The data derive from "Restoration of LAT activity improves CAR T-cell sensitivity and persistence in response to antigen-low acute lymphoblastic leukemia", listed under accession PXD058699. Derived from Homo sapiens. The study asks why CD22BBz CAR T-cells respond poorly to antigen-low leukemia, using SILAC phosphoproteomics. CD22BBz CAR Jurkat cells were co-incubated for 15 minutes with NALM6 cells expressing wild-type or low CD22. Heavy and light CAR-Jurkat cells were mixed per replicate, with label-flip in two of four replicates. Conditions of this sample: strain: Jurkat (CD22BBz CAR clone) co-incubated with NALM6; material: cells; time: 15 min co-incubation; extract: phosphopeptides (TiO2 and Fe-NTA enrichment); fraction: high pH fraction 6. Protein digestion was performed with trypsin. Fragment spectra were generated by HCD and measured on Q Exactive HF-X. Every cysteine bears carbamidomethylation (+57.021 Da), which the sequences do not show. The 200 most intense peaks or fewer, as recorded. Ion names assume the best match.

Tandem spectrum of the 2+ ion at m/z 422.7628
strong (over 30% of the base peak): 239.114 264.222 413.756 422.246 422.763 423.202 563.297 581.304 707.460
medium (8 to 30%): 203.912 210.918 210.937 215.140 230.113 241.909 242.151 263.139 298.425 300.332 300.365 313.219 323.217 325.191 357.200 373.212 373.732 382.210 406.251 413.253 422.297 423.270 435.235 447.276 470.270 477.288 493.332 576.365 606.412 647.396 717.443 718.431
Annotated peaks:
264.222  y2 +IK[+4.0251]
493.332  y4 +TQ
606.412  y5 +L
707.460  y6 +T
239.114  b2 +HT
581.304  b5 +LTQ
435.235  b4-H2O
563.297  b5-H2O
413.756  precursor-H2O++
422.763  precursor++
215.140  int TL
230.113  int TQ
242.151  int QI
Candidate: HTLTQIK[+4.0251]
Estimated confidence: very high, 98%
Calculated monoisotopic mass: 843.5116 Da; Mass error: -0.7 ppm; Share of listed intensity explained: 43%; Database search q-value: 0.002; Protein match: T-complex protein 1 subunit zeta (CCT6A, P40227); Position in protein: 382-388; Species: Homo sapiens; Measured neutral mass: 843.511 Da; Order taken from the database: T4-Q5, I6-K7